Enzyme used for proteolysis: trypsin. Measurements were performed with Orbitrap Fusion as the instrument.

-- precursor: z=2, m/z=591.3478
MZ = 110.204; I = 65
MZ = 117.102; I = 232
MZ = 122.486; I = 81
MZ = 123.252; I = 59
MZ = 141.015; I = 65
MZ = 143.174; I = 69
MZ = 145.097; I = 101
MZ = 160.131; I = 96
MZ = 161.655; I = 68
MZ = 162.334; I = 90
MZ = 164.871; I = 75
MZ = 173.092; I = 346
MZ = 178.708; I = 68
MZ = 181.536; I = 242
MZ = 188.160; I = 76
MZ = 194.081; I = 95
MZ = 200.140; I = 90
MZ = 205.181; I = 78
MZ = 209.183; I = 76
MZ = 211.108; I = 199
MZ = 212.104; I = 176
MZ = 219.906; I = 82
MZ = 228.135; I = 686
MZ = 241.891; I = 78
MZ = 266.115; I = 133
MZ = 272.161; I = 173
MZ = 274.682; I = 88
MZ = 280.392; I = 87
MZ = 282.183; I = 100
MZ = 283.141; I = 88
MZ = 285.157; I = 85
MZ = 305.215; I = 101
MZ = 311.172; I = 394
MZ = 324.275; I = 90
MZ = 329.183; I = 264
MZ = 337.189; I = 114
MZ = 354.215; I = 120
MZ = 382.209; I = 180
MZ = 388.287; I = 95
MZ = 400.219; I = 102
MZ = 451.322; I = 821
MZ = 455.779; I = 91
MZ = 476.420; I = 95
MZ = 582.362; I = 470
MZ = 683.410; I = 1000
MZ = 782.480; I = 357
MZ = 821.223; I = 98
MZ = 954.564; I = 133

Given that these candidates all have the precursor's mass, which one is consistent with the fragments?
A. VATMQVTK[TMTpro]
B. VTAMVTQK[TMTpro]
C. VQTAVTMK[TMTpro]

Answer: C

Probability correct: 99%
Fragment ions:
- int TA-CO, 145.097
- int TA, 173.092
- a2, 200.140
- b2-NH3, 211.108
- b2, 228.135
- int TAV, 272.161
- tag ion, 305.215
- b3-H2O, 311.172
- b3, 329.183
- b4-H2O, 382.209
- b4, 400.219
- y1, 451.322
- y2, 582.362
- y3, 683.410
- y4, 782.480
- y6, 954.564